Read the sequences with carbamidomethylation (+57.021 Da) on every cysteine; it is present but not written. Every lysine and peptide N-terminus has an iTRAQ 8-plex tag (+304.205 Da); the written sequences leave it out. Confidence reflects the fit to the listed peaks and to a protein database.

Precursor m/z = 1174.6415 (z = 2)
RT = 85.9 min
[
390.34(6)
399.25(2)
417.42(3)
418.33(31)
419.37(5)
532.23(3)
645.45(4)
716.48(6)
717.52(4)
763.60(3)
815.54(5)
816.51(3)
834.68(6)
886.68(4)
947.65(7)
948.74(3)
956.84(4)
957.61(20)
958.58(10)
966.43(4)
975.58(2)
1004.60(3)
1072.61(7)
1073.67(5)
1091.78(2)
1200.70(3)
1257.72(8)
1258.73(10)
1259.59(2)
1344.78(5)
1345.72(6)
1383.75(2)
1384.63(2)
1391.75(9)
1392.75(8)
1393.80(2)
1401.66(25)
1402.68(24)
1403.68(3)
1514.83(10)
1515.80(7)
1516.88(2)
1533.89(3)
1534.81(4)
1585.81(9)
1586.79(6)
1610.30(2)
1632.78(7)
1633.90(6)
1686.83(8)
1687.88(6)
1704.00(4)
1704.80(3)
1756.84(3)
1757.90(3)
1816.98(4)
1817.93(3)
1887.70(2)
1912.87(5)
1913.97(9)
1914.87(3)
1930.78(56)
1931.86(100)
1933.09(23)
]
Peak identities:
y4 532.23
y5 +L 645.45
y6 +A 716.48
y7 +V 815.54
y8 +A 886.68
y9 +A 957.61
y10 +D 1072.61
y11 +Q 1200.70
y12 +G 1257.72
y13 +S 1344.78
y14 +G 1401.66
y15 +L 1514.83
y16 +A 1585.81
y17 +T 1686.83
y19 +PF 1930.78
b1 +L 418.33
b4 +PFT 763.60
b5 +A 834.68
b6 +L 947.65
b7 +G 1004.60
b8 +S 1091.78
b11 +GQD 1391.75
b13 +AA 1533.89
b14 +V 1632.78
b15 +A 1704.00
y14-H2O 1383.75
y19-NH3 1913.97
b10-H2O 1258.73
a1 390.34
b1 isotope 419.37
y6 isotope 717.52
b6 isotope 948.74
y9 isotope 958.58
b11 isotope 1392.75
y14 isotope 1402.68
y16 isotope 1586.79
b14 isotope 1633.90
y17 isotope 1687.88
y19-NH3 isotope 1914.87
Proposed sequence: LPFTALGSGQDAAVALLEDR, almost certain, 99%
Modifications: only the fixed ones
Elemental formula: C97[13C]7H170N27[15N]O33
Precursor error: -0.2 ppm
Share of listed intensity explained: 64%
Bonds covered: 15 of 19
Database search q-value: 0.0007

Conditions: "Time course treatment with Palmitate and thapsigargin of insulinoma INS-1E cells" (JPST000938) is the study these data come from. Sample species: Rattus rattus. Conditions of this sample: material: INS-1E insulinoma cells; strain: INS-1E. Peptides were generated by digestion with trypsin. These are CID spectra acquired on LTQ Orbitrap Velos. Expect fragment mass errors of up to 0.5 m/z.